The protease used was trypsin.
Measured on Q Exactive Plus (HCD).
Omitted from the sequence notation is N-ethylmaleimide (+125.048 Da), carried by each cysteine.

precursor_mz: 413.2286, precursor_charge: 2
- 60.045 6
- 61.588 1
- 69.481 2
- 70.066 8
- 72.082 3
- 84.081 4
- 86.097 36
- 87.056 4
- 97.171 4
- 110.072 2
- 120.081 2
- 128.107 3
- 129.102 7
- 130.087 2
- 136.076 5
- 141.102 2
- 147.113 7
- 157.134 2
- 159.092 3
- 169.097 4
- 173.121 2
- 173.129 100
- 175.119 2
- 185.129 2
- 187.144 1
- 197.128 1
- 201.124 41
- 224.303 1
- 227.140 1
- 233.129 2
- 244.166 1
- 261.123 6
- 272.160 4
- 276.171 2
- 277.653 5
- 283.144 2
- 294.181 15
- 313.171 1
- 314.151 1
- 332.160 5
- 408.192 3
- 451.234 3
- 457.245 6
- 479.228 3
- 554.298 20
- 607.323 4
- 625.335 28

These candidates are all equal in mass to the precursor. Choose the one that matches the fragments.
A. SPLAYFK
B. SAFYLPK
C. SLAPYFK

The peptide is SLAPYFK (C).

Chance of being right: 0.98
Fragment assignments: 173.129 (a2), 201.124 (b2), 86.097 (imm L/I), 625.335 (y5), 554.298 (y4), 294.181 (y2), 70.066 (imm P), 147.113 (y1), 129.102 (y1-H2O), 261.123 (int PY), 60.045 (a1), 457.245 (y3), 277.653 (y4^2), 136.076 (imm Y), 332.160 (int APY), 272.160 (b3), 84.081 (imm K-NH3), 169.097 (int AP), 408.192 (int PYF), 479.228 (int APYF), 233.129 (int PY-CO), 276.171 (y2-H2O), 120.081 (imm F), 130.087 (y1-NH3), 157.134 (int LA-CO), 141.102 (int AP-CO), 185.129 (int LA), 313.171 (y5^2), 244.166 (a3)